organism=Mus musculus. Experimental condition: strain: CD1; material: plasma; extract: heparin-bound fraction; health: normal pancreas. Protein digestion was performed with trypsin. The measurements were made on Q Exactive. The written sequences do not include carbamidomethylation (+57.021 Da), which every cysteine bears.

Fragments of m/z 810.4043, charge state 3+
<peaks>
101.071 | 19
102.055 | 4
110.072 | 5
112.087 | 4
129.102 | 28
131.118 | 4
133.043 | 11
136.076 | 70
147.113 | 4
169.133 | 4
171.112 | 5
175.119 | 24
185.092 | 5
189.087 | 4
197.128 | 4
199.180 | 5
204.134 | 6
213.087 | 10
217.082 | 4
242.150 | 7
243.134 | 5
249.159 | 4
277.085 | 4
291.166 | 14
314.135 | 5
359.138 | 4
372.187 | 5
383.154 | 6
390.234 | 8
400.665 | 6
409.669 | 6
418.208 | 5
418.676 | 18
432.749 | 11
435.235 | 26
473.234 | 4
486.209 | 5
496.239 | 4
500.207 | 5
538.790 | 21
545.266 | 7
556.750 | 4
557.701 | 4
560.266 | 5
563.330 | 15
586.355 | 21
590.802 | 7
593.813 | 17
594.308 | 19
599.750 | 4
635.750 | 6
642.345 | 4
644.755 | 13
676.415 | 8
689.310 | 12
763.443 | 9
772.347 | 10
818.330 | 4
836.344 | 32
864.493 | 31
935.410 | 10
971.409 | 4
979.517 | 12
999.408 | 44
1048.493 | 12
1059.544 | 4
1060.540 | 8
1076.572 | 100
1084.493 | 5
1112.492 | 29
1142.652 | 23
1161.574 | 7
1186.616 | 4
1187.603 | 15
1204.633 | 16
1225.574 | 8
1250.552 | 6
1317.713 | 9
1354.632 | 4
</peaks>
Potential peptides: {"KGGETSEM(+15.99)YLIQPDTSIKPYR": 0.99}
Chemical formula: C106H169N27O36S
Calculated mass: 2428.1944 Da
Source protein: Fibrinogen beta chain (Fgb, Q8K0E8)
Location: 237-257
Protein's organism: Mus musculus
Neutral mass: 2428.191 Da
Peaks accounted for:
m/z 175.119: y1
m/z 435.235: y3
m/z 563.330: y4
m/z 676.415: y5
m/z 763.443: y6
m/z 864.493: y7
m/z 432.749: y7++
m/z 979.517: y8
m/z 1076.572: y9
m/z 538.790: y9++
m/z 1204.633: y10
m/z 1317.713: y11
m/z 372.187: b4
m/z 473.234: b5
m/z 560.266: b6
m/z 689.310: b7
m/z 836.344: b8
m/z 418.676: b8++
m/z 999.408: b9
m/z 500.207: b9++
m/z 1112.492: b10
m/z 556.750: b10++
m/z 1225.574: b11
m/z 418.208: y3-NH3
m/z 1059.544: y9-NH3
m/z 1186.616: y10-H2O
m/z 1187.603: y10-NH3
m/z 593.813: y10-H2O++
m/z 594.308: y10-NH3++
m/z 772.347: b8-CH4SO
m/z 818.330: b8-H2O
m/z 409.669: b8-H2O++
m/z 935.410: b9-CH4SO
m/z 1048.493: b10-CH4SO
m/z 1161.574: b11-CH4SO
m/z 971.409: a9
m/z 1084.493: a10
m/z 185.092: int. PD-CO
m/z 189.087: int. TS
m/z 213.087: int. PD
m/z 217.082: int. SE
m/z 242.150: int. IQ
m/z 277.085: int. EM(+15.99)
m/z 314.135: int. PDT
m/z 642.345: int. PDTSIK
m/z 101.071: imm(Q)
m/z 102.055: imm(E)
m/z 112.087: imm(R-NH3)
m/z 136.076: imm(Y)
Likely interfering peptide: TPCTVSCNIPVVSGK [z=2] - y1 147.113, y2 204.134, y3 291.166, b3 359.138, y4 390.234, y6 586.355, y10 1060.540